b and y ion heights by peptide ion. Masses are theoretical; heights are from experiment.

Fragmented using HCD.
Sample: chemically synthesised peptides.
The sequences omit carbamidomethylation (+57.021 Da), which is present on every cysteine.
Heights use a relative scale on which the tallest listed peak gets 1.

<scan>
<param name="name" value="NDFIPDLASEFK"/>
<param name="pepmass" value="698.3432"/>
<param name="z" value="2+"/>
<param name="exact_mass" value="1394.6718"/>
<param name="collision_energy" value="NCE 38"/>
<mz_array>147.113 230.077 294.181 377.146 423.224 453.732 510.256 581.293 694.377 809.404 906.457 1019.541 1166.609</mz_array>
<intensity_array>0.060 0.760 0.200 1.000 0.040 0.020 0.210 0.110 0.160 0.060 0.470 0.040 0.020</intensity_array>
<label>"y1" "b2" "y2" "b3" "y3" "y8(2+)" "y4" "y5" "y6" "y7" "y8" "y9" "y10"</label>
</scan>

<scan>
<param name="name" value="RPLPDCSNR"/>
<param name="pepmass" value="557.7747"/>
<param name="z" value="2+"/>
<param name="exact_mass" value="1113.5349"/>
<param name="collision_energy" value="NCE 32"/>
<mz_array>175.119 254.161 367.245 374.656 479.724 536.225 579.325 739.356 748.304 826.388 861.388 940.431 958.441</mz_array>
<intensity_array>0.320 0.150 0.270 0.050 0.080 1.000 0.850 0.050 0.360 0.060 0.080 0.220 0.910</intensity_array>
<label>"y1" "b2" "b3" "y6(2+)" "y8(2+)" "y4" "b5" "b6" "y6" "b7" "y7" "b8" "y8"</label>
</scan>

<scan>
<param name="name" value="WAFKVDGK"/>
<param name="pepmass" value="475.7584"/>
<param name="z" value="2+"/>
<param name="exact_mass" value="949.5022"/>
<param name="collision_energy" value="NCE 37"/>
<mz_array>147.113 204.134 258.124 319.161 347.200 382.719 405.192 418.230 546.325 632.355 693.393 747.382 764.430 804.404</mz_array>
<intensity_array>0.250 1.000 0.320 0.600 0.120 0.030 0.050 0.700 0.360 0.050 0.390 0.040 0.400 0.020</intensity_array>
<label>"y1" "y2" "b2" "y3" "y6(2+)" "y7(2+)" "b3" "y4" "y5" "b5" "y6" "b6" "y7" "b7"</label>
</scan>

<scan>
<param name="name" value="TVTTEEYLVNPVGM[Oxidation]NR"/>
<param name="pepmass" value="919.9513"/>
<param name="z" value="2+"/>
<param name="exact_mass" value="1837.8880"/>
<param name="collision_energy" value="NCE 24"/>
<mz_array>175.119 201.123 289.162 302.171 403.219 436.197 493.219 532.261 592.287 661.304 689.340 769.369 803.383 819.893 824.367 902.451 937.451 1015.535 1036.520 1150.563 1178.599 1307.641 1436.684 1537.732 1638.779</mz_array>
<intensity_array>0.010 0.070 0.040 0.040 0.020 0.030 0.210 0.040 0.020 0.080 0.660 0.010 1.000 0.040 0.120 0.490 0.140 0.330 0.110 0.050 0.250 0.200 0.090 0.060 0.040</intensity_array>
<label>"y1" "b2" "y2" "b3" "b4" "y3" "y4" "b5" "y5" "b6" "y6" "y13(2+)" "y7" "y14(2+)" "b7" "y8" "b8" "y9" "b9" "b10" "y10" "y11" "y12" "y13" "y14"</label>
</scan>

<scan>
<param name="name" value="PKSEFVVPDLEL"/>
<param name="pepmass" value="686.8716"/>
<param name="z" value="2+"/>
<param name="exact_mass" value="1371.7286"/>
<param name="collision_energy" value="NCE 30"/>
<mz_array>132.102 226.155 261.145 313.187 374.229 394.221 442.230 489.255 500.261 556.803 586.308 589.298 621.324 685.377 688.366 787.435 884.488 999.515 1112.599 1241.641</mz_array>
<intensity_array>0.130 0.110 0.080 0.020 0.060 0.020 0.040 0.010 0.150 0.040 0.560 0.090 0.050 0.140 0.390 1.000 0.020 0.210 0.200 0.060</intensity_array>
<label>"y1" "b2" "y2" "b3" "y3" "b7(2+)" "b4" "y4" "b9(2+)" "b10(2+)" "y5" "b5" "b11(2+)" "y6" "b6" "b7" "b8" "b9" "b10" "b11"</label>
</scan>

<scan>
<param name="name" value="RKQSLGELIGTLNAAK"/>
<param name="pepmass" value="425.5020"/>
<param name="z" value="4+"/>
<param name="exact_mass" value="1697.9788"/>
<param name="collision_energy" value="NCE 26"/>
<mz_array>147.113 218.150 258.661 285.203 289.187 307.193 309.184 337.695 395.231 400.225 403.230 413.262 456.767 500.294 513.309 516.314 541.819 592.343 613.378 617.362 670.399 674.383 787.467 799.442 912.526</mz_array>
<intensity_array>0.080 0.070 0.030 0.010 0.090 0.020 0.030 0.020 0.020 0.400 0.330 0.040 1.000 0.030 0.070 0.220 0.070 0.040 0.030 0.100 0.020 0.520 0.010 0.100 0.050</intensity_array>
<label>"y1" "y2" "y5(2+)" "b2" "y3" "b5(2+)" "y6(2+)" "y7(2+)" "b11(3+)" "b7(2+)" "y4" "b3" "b8(2+)" "b4" "b9(2+)" "y5" "b10(2+)" "b11(2+)" "b5" "y6" "b6" "y7" "y8" "b7" "b8"</label>
</scan>

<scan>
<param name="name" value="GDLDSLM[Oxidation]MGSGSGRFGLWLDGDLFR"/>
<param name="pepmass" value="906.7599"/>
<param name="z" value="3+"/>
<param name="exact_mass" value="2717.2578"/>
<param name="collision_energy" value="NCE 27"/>
<mz_array>173.056 175.119 286.140 401.167 435.271 488.199 601.283 607.320 722.347 748.318 776.407 835.431 848.434 891.950 920.460 985.981 1021.510 1059.498 1116.040 1159.556 1191.616 1217.070 1338.684</mz_array>
<intensity_array>0.082 0.180 0.164 0.197 0.246 0.229 0.229 0.541 0.295 0.115 0.180 0.295 0.410 0.262 1.000 0.836 0.197 0.672 0.148 0.312 0.082 0.180 0.066</intensity_array>
<label>"b2" "y1" "b3" "b4" "y3" "b5" "b6" "y5" "y6" "b7" "y13(2+)" "y7" "y15(2+)" "y16(2+)" "y17(2+)" "y18(2+)" "y8" "y19(2+)" "y20(2+)" "y21(2+)" "y10" "y22(2+)" "y11"</label>
</scan>

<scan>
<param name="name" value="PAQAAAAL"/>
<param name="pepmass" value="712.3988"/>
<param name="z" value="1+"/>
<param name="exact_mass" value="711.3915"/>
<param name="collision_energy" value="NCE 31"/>
<mz_array>169.097 297.156 368.193 439.230 510.267 581.304</mz_array>
<intensity_array>0.160 1.000 0.620 0.620 0.630 0.300</intensity_array>
<label>"b2" "b3" "b4" "b5" "b6" "b7"</label>
</scan>

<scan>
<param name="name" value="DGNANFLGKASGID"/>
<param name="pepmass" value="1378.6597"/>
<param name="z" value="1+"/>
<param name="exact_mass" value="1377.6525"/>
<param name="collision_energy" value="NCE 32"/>
<mz_array>287.099 358.136 391.182 462.219 472.179 590.314 619.247 647.336 732.331 760.420 789.353 907.488 917.448 988.485 1021.531 1075.517 1092.568 1132.538 1245.622 1263.633</mz_array>
<intensity_array>0.160 0.170 0.040 0.070 0.230 0.420 0.740 1.000 0.250 0.340 0.110 0.180 0.080 0.610 0.080 0.200 0.050 0.080 0.090 0.110</intensity_array>
<label>"b3" "b4" "y4" "y5" "b5" "y6" "b6" "y7" "b7" "y8" "b8" "y9" "b9" "b10" "y10" "b11" "y11" "b12" "b13" "y13"</label>
</scan>

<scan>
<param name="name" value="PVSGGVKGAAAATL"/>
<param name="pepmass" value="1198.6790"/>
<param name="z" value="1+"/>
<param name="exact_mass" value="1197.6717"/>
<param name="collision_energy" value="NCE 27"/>
<mz_array>398.203 497.272 625.367 682.388 702.414 753.425 824.462 895.500 915.526 966.537 1002.558 1067.584</mz_array>
<intensity_array>0.080 0.330 0.680 0.210 0.420 0.540 0.690 0.940 0.150 1.000 0.270 0.750</intensity_array>
<label>"b5" "b6" "b7" "b8" "y8" "b9" "b10" "b11" "y11" "b12" "y12" "b13"</label>
</scan>

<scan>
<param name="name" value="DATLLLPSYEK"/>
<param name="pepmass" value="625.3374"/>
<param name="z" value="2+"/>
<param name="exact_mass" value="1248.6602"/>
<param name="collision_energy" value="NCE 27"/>
<mz_array>147.113 187.071 276.155 288.119 401.203 425.239 439.219 514.287 526.251 532.305 623.304 627.371 736.388 849.472 962.556 1063.603</mz_array>
<intensity_array>0.020 0.170 0.030 0.420 0.240 0.020 0.040 0.200 0.040 0.020 1.000 0.050 0.770 0.790 0.250 0.080</intensity_array>
<label>"y1" "b2" "y2" "b3" "b4" "y7(2+)" "y3" "b5" "y4" "y9(2+)" "y5" "b6" "y6" "y7" "y8" "y9"</label>
</scan>

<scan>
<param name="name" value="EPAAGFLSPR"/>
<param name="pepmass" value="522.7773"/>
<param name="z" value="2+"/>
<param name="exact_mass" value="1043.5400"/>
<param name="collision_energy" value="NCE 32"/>
<mz_array>175.119 227.103 272.172 298.140 310.182 359.204 458.256 472.288 619.356 676.378 747.415 818.452</mz_array>
<intensity_array>0.050 0.020 0.150 0.010 0.020 0.360 0.070 0.410 0.260 1.000 0.320 0.360</intensity_array>
<label>"y1" "b2" "y2" "b3" "y5(2+)" "y3" "y9(2+)" "y4" "y5" "y6" "y7" "y8"</label>
</scan>

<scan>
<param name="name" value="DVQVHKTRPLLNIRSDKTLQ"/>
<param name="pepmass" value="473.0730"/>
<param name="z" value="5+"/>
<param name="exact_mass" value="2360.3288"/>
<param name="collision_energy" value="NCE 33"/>
<mz_array>147.076 215.103 260.160 343.161 480.777 489.303 552.325 586.676 594.341 595.023 640.709 644.380 667.717 673.732 699.409 701.402 716.418</mz_array>
<intensity_array>1.000 0.123 0.105 0.053 0.246 0.035 0.140 0.035 0.035 0.246 0.298 0.035 0.070 0.088 0.053 0.035 0.053</intensity_array>
<label>"y1" "b2" "y2" "b3" "y8(2+)" "y4" "y14(3+)" "b15(3+)" "y10(2+)" "y15(3+)" "y16(3+)" "b11(2+)" "b17(3+)" "y17(3+)" "y12(2+)" "b12(2+)" "y18(3+)"</label>
</scan>